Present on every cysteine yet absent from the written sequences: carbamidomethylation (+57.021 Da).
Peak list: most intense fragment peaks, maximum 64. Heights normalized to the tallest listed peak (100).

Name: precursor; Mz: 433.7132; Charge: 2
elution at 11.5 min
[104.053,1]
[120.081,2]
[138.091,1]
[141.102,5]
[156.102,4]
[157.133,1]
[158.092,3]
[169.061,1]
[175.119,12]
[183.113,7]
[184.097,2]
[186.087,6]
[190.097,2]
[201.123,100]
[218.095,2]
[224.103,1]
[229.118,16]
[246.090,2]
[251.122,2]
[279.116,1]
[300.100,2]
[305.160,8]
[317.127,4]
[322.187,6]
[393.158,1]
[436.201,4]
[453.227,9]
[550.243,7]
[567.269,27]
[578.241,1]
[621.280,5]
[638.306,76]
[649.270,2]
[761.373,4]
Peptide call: DLANMFR (confidence 0.99)
Modifications: none | Calculated monoisotopic mass: 865.4116 Da | Precursor mass error: +0.3 ppm | Cleavages seen: 5 of 6 | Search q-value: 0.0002
Assigned peaks: 104.053 (imm M), 120.081 (imm F), 158.092 (y1-NH3), 175.119 (y1), 186.087 (internal-AN), 201.123 (a2), 218.095 (internal-NM-CO), 229.118 (b2), 246.090 (internal-NM), 251.122 (internal-MF-CO), 279.116 (internal-MF), 305.160 (y2-NH3), 317.127 (internal-ANM), 322.187 (y2), 393.158 (internal-NMF), 436.201 (y3-NH3), 453.227 (y3), 550.243 (y4-NH3), 567.269 (y4), 621.280 (y5-NH3), 638.306 (y5)

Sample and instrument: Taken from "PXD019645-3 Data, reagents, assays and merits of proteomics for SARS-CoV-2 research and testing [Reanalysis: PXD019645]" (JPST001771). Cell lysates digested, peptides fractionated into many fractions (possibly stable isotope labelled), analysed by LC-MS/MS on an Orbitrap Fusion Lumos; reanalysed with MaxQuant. The peptides come from proteins digested with trypsin. What were the spectra measured on? Orbitrap Fusion Lumos.